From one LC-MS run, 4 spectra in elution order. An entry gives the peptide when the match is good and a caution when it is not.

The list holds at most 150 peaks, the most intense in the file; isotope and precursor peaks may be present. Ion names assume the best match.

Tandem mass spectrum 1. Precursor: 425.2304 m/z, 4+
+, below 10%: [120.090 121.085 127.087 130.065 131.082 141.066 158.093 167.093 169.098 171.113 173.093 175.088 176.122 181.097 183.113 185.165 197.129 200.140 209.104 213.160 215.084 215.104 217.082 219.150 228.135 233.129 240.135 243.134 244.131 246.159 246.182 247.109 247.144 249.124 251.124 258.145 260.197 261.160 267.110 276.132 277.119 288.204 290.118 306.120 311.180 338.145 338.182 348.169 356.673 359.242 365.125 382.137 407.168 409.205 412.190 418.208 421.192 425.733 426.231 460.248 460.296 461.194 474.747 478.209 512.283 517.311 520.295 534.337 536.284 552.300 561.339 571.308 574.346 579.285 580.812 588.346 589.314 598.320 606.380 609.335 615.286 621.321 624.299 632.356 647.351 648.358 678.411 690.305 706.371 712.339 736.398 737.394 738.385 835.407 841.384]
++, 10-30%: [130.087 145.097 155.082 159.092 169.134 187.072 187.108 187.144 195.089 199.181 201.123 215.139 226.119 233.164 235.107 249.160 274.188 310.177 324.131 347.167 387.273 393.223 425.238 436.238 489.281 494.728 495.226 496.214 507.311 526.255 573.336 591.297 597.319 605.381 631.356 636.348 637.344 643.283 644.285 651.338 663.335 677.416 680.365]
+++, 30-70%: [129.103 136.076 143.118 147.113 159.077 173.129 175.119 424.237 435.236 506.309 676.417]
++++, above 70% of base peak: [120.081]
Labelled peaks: 129.103 -> y1-H2O, 130.087 -> y1-NH3, 147.113 -> y1, 215.139 -> a2, 243.134 -> b2, 246.182 -> y2, 409.205 -> y7-H2O(2+), 418.208 -> y7(2+), 474.747 -> y8(2+), 512.283 -> y4, 536.284 -> b5, 631.356 -> y11(2+), 706.371 -> y6, 835.407 -> y7
Hits:
1. LEGHVLTIEGHHEVK, 0.90
Modified residues: none
Error: +1.7 ppm
Order taken from the database: L1-E2, G3-H4, L6-T7, G10-H11, H12-E13

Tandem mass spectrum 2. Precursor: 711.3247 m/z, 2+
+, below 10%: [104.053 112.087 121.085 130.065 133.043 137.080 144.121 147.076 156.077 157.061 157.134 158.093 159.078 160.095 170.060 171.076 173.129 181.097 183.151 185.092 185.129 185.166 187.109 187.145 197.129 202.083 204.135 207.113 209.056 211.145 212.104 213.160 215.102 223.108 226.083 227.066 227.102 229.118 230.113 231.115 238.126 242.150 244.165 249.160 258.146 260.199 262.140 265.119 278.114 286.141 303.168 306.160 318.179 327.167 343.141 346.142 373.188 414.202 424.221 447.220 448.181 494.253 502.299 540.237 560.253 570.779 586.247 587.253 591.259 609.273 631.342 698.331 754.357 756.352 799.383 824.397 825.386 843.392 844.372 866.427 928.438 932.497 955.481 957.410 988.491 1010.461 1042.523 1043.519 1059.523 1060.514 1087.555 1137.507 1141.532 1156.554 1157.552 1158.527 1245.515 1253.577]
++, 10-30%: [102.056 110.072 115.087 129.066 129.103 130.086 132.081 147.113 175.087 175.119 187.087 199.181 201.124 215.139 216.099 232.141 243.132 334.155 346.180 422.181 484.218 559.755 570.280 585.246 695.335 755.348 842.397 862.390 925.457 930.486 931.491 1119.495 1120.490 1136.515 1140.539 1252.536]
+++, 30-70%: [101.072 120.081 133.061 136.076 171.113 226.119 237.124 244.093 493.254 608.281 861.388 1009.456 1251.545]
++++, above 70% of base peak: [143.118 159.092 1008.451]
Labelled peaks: 101.072 -> immonium Q, 112.087 -> immonium R-NH3, 120.081 -> immonium F, 121.085 -> immonium F isotope, 143.118 -> a2, 144.121 -> a2 isotope, 158.093 -> y1-NH3, 171.113 -> b2, 175.119 -> y1, 232.141 -> y2, 258.146 -> a3, 286.141 -> b3, 346.180 -> y3, 414.202 -> b4, 493.254 -> y4, 494.253 -> y4 isotope, 559.755 -> y10-H2O(2+), 560.253 -> y10-H2O(2+) isotope, 591.259 -> y5-NH3, 608.281 -> y5, 861.388 -> y8, 862.390 -> y8 isotope, 1008.451 -> y9, 1009.456 -> y9 isotope, 1010.461 -> y9 2nd isotope, 1119.495 -> y10-NH3, 1120.490 -> y10-NH3 isotope, 1136.515 -> y10, 1251.545 -> y11
Hits:
1. AVDQFN[Ammonia-loss]GVDFNGR, 0.70

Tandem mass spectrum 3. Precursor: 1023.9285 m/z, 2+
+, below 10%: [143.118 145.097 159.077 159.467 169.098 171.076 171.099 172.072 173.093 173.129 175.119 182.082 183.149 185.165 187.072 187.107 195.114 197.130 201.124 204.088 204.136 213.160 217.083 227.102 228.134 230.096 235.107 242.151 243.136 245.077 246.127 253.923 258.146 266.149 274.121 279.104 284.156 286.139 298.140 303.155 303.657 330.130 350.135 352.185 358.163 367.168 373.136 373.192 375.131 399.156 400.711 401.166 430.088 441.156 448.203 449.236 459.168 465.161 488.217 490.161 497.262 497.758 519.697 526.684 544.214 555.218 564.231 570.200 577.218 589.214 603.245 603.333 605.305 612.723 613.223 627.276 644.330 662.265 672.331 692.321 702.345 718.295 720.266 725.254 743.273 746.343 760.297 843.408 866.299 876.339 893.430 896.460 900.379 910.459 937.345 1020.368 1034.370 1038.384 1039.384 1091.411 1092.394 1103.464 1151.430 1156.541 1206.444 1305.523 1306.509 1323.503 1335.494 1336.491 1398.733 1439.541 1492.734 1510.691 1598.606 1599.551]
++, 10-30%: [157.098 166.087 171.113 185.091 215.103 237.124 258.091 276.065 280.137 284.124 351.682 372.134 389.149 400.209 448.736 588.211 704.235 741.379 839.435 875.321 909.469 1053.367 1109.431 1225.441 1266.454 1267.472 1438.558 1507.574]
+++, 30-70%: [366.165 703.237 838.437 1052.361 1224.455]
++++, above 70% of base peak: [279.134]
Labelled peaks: 145.097 -> a2, 166.087 -> y1, 173.093 -> b2, 237.124 -> y2, 242.151 -> a3, 544.214 -> b5, 743.273 -> b7-NH3, 760.297 -> b7, 875.321 -> b8, 1020.368 -> b9-H2O, 1038.384 -> b9, 1039.384 -> b9 isotope, 1091.411 -> b10-H2O, 1092.394 -> b10-NH3, 1109.431 -> b10, 1206.444 -> b11-H2O, 1224.455 -> b11, 1305.523 -> b12-H2O, 1306.509 -> b12-NH3, 1323.503 -> b12, 1438.558 -> b13, 1598.606 -> b14
Hits:
1. TAPC[Carbamidomethyl]NSEDYADVDC[Carbamidomethyl]LVAF, 0.99
Modified residues: carbamidomethylation on C4 and carbamidomethylation on C14
Error: +3.8 ppm
Order taken from the database: T1-A2, P3-N5, S6-E7, L15-V16

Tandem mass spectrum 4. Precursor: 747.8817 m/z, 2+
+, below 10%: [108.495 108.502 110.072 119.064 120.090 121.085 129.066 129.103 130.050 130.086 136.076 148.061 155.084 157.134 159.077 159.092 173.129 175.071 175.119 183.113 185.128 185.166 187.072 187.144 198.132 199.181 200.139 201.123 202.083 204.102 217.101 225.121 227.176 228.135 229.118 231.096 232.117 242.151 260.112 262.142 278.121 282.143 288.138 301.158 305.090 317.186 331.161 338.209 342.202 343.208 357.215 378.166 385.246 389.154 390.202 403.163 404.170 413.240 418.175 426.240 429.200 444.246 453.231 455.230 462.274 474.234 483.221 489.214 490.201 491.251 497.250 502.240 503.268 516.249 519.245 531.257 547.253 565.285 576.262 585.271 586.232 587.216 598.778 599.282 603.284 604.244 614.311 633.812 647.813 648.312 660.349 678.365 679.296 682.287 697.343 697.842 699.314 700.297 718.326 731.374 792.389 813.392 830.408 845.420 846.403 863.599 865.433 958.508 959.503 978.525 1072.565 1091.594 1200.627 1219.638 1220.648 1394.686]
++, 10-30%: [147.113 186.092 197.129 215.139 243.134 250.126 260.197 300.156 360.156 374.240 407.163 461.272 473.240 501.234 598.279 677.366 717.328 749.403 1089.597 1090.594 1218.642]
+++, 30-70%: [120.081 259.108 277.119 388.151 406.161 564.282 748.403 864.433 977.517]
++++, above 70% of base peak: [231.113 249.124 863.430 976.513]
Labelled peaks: 120.081 -> immonium F, 121.085 -> immonium F isotope, 129.103 -> y1-H2O, 130.086 -> y1-NH3, 147.113 -> y1, 157.134 -> int AL-CO, 159.077 -> int DA-CO, 185.128 -> int AL, 187.072 -> int DA, 199.181 -> int II-CO, 200.139 -> int NL-CO, 201.123 -> int ID-CO, 202.083 -> int SN, 215.139 -> int EI-CO, 217.101 -> int LC, 227.176 -> int II, 228.135 -> int NL, 229.118 -> int ID, 243.134 -> int EI, 249.124 -> a2, 250.126 -> a2 isotope, 259.108 -> b2-H2O, 260.112 -> b2-H2O isotope, 260.197 -> y2, 277.119 -> b2, 278.121 -> b2 isotope, 288.138 -> int ALC, 300.156 -> int IDA, 301.158 -> int IDA isotope, 305.090 -> int CSN, 342.202 -> int IID, 343.208 -> int IID isotope, 357.215 -> y3-NH3, 374.240 -> y3, 378.166 -> a3, 388.151 -> b3-H2O, 389.154 -> b3-H2O isotope, 390.202 -> int FEI, 403.163 -> int DALC, 404.170 -> int DALC isotope, 406.161 -> b3, 407.163 -> b3 isotope, 413.240 -> int IIDA, 418.175 -> int LCSN, 444.246 -> y4-NH3, 461.272 -> y4, 462.274 -> y4 isotope, 491.251 -> a4, 501.234 -> b4-H2O, 502.240 -> b4-H2O isotope, 519.245 -> b4, 547.253 -> y5-NH3, 564.282 -> y5, 565.285 -> y5 isotope, 677.366 -> y6, 678.365 -> y6 isotope, 731.374 -> y7-NH3, 845.420 -> y8-H2O, 846.403 -> y8-NH3, 863.430 -> y8, 864.433 -> y8 isotope, 865.433 -> y8 2nd isotope, 958.508 -> y9-H2O, 976.513 -> y9, 977.517 -> y9 isotope, 978.525 -> y9 2nd isotope, 1072.565 -> y10-NH3, 1089.597 -> y10, 1090.594 -> y10 isotope, 1091.594 -> y10 2nd isotope, 1200.627 -> y11-H2O, 1218.642 -> y11, 1219.638 -> y11 isotope, 1220.648 -> y11 2nd isotope
Hits:
1. EFEIIDALCSNLK, 0.99
Modified residues: none
Error: +3.5 ppm
Order taken from the database: E1-F2, D6-A7

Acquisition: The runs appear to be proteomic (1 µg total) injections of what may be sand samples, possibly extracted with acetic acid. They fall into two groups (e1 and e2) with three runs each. The proteins underwent trypsin digestion. These are HCD spectra.